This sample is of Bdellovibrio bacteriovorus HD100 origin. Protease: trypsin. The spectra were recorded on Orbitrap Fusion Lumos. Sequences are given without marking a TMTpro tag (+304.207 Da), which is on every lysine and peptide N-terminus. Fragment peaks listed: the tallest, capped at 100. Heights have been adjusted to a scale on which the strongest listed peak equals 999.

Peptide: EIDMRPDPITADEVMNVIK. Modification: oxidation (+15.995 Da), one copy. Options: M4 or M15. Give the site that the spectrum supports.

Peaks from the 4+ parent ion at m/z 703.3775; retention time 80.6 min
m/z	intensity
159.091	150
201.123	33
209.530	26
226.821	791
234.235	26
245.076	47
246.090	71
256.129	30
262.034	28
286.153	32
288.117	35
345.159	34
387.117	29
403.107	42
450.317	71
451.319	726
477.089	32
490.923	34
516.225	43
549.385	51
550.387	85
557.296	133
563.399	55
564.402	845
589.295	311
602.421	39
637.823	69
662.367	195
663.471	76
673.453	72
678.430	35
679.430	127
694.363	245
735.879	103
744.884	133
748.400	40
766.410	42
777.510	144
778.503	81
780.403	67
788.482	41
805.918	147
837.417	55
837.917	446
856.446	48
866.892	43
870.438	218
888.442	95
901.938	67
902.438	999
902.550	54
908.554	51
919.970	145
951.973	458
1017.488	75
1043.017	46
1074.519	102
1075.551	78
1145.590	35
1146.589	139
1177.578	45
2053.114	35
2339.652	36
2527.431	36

The modification is placed on M4, which gives EIDM(+15.99)RPDPITADEVMNVIK. A modification at M4 accounts for b12²⁺ at 837.917, b13²⁺ at 902.438 and b14²⁺ at 951.973, whereas one at M15 does not.

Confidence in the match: 99%
Peak annotations: {"DE internal": 245.076, "MN internal": 246.090, "TAD internal": 288.117, "VMN internal": 345.159, "y1": 451.319, "DM(+15.99)RP internal": 516.225, "y2": 564.402, "b7²⁺": 589.295, "b8²⁺": 637.823, "b3": 662.367, "y3": 663.471, "b9²⁺": 694.363, "b10-H2O²⁺": 735.879, "b10²⁺": 744.884, "y4": 777.510, "b11²⁺": 780.403, "b12²⁺": 837.917, "b13²⁺": 902.438, "y5": 908.554, "b14²⁺": 951.973, "b15²⁺": 1017.488, "b16²⁺": 1074.519, "b7": 1177.578}